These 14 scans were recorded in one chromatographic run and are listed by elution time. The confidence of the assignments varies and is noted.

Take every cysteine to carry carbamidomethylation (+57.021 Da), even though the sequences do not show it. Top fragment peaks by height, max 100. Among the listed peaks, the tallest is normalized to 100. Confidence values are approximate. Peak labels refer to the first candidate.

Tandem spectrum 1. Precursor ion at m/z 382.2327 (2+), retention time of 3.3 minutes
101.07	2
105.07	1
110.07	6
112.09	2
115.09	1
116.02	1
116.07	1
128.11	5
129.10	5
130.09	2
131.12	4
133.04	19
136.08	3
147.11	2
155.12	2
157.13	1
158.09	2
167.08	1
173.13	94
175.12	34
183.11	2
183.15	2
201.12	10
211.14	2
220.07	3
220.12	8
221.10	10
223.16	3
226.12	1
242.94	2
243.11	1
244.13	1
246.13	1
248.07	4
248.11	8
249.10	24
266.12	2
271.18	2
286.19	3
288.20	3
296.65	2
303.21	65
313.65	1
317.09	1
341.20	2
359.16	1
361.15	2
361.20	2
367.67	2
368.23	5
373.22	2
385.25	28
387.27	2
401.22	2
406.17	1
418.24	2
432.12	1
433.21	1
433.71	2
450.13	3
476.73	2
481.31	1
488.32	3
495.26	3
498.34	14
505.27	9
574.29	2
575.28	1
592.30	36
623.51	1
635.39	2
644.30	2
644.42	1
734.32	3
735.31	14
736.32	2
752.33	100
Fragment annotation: nothing assigned
Top hit: not identified

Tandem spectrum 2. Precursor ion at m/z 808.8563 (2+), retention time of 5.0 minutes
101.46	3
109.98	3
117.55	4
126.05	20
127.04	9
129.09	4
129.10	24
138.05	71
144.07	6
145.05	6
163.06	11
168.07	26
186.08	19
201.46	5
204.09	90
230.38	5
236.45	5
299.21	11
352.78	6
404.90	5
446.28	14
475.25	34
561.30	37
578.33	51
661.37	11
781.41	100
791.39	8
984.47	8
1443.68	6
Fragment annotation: nothing assigned
Top hit: unknown

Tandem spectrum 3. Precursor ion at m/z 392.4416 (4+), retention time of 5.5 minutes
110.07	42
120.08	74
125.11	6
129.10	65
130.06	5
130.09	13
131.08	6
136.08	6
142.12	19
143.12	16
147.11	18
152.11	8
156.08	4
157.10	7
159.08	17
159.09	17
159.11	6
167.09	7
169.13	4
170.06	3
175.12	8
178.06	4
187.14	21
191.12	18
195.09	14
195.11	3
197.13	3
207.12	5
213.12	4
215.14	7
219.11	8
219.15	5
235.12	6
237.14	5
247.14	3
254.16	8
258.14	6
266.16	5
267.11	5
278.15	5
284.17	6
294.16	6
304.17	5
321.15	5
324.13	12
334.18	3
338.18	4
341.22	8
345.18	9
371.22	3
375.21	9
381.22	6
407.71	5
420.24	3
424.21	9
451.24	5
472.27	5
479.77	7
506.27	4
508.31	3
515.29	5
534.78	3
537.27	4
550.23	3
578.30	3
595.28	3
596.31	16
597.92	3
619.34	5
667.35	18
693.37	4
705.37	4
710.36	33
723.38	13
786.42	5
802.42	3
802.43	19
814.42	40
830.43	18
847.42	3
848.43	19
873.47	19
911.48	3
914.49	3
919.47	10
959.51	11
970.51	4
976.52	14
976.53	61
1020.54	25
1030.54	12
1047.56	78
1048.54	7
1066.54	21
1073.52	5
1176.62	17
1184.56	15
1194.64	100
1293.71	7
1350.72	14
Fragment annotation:
ion	m/z
H immonium	110.07
Y immonium	136.08
a2	143.12
W immonium	159.09
y1	175.12
y2-NH3	321.15
y2	338.18
y6 2+	424.21
y4-H2O	506.27
y8 2+	537.27
y5	710.36
y6	847.42
y8	1073.52
y9-H2O	1184.56
Top hit: AVGHEPEHWSVYR, probability 0.90
Mass error: -0.1 ppm

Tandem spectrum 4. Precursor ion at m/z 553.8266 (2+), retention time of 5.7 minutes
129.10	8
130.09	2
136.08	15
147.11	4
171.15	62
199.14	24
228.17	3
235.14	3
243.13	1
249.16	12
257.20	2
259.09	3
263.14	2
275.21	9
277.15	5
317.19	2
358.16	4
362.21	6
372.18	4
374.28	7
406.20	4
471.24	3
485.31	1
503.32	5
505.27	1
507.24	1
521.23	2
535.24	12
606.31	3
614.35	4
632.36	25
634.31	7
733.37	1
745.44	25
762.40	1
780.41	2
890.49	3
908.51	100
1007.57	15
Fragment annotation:
ion	m/z
y1-H2O	129.10
y1-NH3	130.09
Y immonium	136.08
y1	147.11
y2-H2O	257.20
y2	275.21
y3	374.28
b4	505.27
b6	733.37
Top hit: EVYLDLVKK, probability 0.65; else DYLLEVKVK, probability 0.10; else other, probability 0.25

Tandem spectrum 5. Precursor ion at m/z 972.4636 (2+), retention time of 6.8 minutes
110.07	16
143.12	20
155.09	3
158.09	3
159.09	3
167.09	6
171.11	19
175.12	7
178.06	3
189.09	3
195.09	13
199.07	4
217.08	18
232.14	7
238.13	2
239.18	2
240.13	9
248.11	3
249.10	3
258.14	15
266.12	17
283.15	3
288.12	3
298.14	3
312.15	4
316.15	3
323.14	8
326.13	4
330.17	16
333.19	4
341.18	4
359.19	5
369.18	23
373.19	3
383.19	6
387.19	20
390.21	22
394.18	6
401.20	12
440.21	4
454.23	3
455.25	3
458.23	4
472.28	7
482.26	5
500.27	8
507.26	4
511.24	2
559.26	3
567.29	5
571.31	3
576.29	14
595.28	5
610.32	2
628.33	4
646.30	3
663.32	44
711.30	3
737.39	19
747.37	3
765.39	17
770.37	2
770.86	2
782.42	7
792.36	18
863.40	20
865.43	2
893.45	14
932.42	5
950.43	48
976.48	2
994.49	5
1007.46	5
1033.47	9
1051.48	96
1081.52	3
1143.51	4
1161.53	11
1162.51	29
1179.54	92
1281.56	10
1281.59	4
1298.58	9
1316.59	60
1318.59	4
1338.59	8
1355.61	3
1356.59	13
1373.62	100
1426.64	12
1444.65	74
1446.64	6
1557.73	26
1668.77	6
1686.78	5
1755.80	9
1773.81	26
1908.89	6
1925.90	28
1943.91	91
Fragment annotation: nothing assigned
Top hit: unidentified

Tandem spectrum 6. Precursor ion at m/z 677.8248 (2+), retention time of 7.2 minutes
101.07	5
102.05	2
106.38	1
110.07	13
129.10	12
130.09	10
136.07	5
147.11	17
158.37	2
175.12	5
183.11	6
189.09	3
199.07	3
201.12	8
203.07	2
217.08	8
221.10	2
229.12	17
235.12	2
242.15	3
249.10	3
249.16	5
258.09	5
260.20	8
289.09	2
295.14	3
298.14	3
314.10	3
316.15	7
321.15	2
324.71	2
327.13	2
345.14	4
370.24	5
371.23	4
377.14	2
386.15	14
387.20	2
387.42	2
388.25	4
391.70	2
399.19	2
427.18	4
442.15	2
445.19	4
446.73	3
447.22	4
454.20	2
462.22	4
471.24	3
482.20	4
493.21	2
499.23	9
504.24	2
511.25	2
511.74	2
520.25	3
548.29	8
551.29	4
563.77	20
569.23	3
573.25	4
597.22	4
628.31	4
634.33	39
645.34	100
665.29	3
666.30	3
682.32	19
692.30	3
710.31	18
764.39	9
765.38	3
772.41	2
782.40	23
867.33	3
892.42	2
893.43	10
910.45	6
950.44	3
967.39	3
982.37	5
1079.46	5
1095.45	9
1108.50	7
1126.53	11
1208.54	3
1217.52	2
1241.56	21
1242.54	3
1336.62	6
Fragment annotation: nothing assigned
Top hit: unknown

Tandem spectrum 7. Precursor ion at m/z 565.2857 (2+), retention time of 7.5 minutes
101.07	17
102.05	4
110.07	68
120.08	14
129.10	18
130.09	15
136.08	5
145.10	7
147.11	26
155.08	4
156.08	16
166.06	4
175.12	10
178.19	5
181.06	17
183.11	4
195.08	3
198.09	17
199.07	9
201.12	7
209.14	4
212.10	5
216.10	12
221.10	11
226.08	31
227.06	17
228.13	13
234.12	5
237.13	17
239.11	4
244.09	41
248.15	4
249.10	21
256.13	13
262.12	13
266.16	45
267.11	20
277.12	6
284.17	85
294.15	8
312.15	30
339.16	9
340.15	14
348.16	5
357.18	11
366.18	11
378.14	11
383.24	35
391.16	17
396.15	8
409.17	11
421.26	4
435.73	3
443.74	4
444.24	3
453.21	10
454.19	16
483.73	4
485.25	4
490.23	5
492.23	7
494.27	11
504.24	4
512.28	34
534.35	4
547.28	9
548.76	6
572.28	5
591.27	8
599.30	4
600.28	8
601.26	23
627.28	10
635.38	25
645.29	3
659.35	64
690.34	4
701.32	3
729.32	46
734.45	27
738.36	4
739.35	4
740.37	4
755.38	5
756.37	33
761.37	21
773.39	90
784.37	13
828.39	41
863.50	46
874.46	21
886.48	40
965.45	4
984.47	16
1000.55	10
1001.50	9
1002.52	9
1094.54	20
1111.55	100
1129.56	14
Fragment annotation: nothing assigned
Top hit: no confident match

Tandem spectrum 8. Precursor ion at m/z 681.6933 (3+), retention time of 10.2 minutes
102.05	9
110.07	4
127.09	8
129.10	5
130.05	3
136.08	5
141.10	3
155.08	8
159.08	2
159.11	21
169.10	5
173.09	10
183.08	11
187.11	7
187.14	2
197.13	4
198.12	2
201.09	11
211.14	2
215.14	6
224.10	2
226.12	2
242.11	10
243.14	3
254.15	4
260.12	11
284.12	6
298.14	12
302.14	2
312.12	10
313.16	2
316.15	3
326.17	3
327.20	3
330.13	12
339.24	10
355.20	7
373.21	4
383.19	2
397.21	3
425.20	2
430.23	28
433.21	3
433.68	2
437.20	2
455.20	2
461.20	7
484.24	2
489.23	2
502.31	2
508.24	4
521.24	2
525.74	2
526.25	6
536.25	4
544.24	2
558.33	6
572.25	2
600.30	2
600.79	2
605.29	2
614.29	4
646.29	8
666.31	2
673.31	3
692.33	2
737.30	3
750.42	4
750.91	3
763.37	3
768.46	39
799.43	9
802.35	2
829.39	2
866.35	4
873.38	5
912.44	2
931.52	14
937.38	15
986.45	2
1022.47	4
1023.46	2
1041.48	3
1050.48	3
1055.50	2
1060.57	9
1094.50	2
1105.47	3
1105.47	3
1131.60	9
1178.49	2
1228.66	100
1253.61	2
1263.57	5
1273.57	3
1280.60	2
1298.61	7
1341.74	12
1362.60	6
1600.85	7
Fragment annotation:
ion	m/z
a1	102.05
int(PG-CO)	127.09
y1-H2O	129.10
Y immonium	136.08
int(PA-CO)	141.10
int(PG)	155.08
int(TG)	159.08
int(PA)	169.10
a2	173.09
b2-H2O	183.08
int(LT-CO)	187.14
int(LT-H2O)	197.13
b2	201.09
int(LP)	211.14
int(LT)	215.14
int(TGT-H2O)	242.11
int(TGT)	260.12
int(PGE)	284.12
int(PAE)	298.14
a3	302.14
b3-H2O	312.12
y3-NH3	316.15
y6-H2O 2+	327.20
b3	330.13
int(PLK)	339.24
int(LTGT)	373.21
b4-H2O	425.20
y4	430.23
int(PAEY)	461.20
b5-H2O	526.25
y5	558.33
y14 2+	750.42
y7	768.46
y8	931.52
y9	1060.57
y10	1131.60
y11	1228.66
y12	1341.74
y15	1600.85
Top hit: EAELTGTLPAEYPLKPGEK, probability 0.98
Mass error: +0.4 ppm

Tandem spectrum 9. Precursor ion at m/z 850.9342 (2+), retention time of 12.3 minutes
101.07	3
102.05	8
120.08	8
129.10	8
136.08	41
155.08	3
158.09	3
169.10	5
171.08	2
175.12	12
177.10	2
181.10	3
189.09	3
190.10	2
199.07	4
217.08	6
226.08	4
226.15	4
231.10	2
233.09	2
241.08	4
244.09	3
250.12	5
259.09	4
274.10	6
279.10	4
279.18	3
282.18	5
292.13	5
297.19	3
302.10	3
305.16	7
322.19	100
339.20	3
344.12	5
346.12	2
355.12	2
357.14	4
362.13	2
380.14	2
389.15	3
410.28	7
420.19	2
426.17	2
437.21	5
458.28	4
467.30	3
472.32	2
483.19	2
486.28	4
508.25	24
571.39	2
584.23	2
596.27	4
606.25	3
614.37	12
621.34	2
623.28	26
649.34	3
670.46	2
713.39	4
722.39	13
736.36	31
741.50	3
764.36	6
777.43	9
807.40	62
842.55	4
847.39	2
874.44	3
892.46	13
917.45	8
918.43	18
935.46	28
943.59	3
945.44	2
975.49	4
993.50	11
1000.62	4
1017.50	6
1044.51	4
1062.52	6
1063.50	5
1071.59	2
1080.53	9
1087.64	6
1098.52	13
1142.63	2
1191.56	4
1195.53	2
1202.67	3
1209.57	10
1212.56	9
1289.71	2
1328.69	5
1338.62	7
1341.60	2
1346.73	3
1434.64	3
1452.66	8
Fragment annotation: nothing assigned
Top hit: unidentified

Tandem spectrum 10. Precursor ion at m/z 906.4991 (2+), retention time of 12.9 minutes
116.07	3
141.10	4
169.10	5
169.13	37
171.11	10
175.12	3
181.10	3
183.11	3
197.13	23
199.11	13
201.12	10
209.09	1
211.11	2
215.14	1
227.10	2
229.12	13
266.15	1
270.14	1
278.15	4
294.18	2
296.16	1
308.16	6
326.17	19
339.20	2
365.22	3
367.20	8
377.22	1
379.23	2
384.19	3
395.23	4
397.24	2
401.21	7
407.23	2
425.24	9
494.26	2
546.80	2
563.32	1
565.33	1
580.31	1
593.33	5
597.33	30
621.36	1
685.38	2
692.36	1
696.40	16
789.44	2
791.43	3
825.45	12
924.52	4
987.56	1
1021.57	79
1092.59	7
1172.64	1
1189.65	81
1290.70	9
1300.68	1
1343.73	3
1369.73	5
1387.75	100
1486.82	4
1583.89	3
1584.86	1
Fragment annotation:
ion	m/z
int(PA-CO)	141.10
int(PA)	169.10
int(VP-CO)	169.13
int(PT-CO)	171.11
y1	175.12
int(PT-H2O)	181.10
int(VP)	197.13
int(PT)	199.11
a2	201.12
int(PE-H2O)	209.09
b2-H2O	211.11
int(PE)	227.10
b2	229.12
int(PAP)	266.15
int(TPA)	270.14
int(PTP-H2O)	278.15
int(PVP)	294.18
int(PTP)	296.16
b3-H2O	308.16
b3	326.17
int(PAPV)	365.22
int(PTPA)	367.20
y3-NH3	384.19
int(PVPT)	395.23
a4	397.24
y3	401.21
b4-H2O	407.23
b4	425.24
int(PAPVE)	494.26
y10 2+	546.80
y5-NH3	580.31
int(PAPVEV)	593.33
y5	597.33
int(PVEVPV)	621.36
y13-H2O 2+	685.38
y6	696.40
b8	791.43
y7	825.45
y8	924.52
b10	987.56
y9	1021.57
y10	1092.59
y11-NH3	1172.64
y11	1189.65
y12	1290.70
y13	1387.75
y14	1486.82
Top hit: EVPVPTPAPVEVPVPER, probability 0.99
Mass error: +0.4 ppm

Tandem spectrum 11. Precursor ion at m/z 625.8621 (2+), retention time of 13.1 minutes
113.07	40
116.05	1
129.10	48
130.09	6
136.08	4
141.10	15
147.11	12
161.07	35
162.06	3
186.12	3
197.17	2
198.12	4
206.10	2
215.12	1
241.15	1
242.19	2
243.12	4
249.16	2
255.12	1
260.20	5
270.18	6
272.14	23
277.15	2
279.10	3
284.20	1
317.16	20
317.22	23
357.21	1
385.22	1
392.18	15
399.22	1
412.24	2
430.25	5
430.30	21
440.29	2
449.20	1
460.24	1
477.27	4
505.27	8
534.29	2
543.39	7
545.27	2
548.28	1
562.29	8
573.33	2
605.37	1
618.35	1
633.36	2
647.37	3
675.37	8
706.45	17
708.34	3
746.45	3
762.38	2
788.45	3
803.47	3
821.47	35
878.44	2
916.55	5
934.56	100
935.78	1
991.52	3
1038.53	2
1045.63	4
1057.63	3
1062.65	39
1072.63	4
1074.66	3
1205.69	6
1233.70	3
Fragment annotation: nothing assigned
Top hit: not identified

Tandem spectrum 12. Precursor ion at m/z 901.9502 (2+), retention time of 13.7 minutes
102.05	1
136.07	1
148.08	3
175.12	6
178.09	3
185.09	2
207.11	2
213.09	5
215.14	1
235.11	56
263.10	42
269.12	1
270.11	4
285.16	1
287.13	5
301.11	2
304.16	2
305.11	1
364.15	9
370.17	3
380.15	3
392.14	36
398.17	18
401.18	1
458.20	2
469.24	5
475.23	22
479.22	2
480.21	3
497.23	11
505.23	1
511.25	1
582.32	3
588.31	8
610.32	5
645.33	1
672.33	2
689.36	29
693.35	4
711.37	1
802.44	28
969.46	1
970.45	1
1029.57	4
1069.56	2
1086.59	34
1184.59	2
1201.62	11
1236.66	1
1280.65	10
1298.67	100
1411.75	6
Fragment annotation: nothing assigned
Top hit: no confident match

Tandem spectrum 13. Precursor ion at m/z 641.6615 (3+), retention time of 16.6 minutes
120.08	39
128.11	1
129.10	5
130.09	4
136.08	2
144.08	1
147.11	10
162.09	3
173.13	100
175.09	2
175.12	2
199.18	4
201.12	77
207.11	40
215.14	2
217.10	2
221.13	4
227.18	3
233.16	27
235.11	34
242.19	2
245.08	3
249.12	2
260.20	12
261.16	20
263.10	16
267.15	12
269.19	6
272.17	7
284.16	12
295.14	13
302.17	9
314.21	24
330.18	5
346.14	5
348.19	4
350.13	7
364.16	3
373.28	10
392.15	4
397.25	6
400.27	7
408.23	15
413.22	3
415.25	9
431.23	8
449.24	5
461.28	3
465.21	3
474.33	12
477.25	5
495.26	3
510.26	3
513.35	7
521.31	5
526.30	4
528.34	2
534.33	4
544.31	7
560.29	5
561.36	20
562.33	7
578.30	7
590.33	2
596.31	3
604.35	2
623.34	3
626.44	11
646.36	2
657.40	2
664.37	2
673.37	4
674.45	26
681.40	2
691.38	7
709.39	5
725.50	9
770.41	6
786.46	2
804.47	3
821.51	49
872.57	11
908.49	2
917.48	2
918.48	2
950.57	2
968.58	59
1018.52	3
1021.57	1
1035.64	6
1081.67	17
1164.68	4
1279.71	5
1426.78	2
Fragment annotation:
ion	m/z
F immonium	120.08
Y immonium	136.08
y1	175.12
a2	207.11
b2	235.11
y2	272.17
b3	350.13
int(FDE)	392.15
y3	400.27
y4	513.35
y5	626.44
y6	725.50
y7	872.57
y8	1035.64
y9	1164.68
y10	1279.71
y11	1426.78
Top hit: SFDFFDEYFVLLKPR, probability 0.99
Mass error: +0.6 ppm

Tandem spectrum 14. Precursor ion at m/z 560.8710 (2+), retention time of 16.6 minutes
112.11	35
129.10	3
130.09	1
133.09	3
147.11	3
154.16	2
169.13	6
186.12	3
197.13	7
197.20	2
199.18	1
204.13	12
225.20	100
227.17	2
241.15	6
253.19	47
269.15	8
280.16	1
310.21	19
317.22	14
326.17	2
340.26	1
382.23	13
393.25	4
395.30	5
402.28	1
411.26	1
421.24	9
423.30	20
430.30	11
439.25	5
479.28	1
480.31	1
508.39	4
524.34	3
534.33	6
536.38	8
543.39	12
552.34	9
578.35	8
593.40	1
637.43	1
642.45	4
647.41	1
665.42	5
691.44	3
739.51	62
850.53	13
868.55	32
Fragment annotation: nothing assigned
Top hit: no reliable match

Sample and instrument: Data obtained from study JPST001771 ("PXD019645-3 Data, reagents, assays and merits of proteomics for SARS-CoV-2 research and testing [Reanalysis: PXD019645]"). Sample details: material: cells. The digestion used trypsin. Mass spectrometer: Orbitrap Fusion Lumos.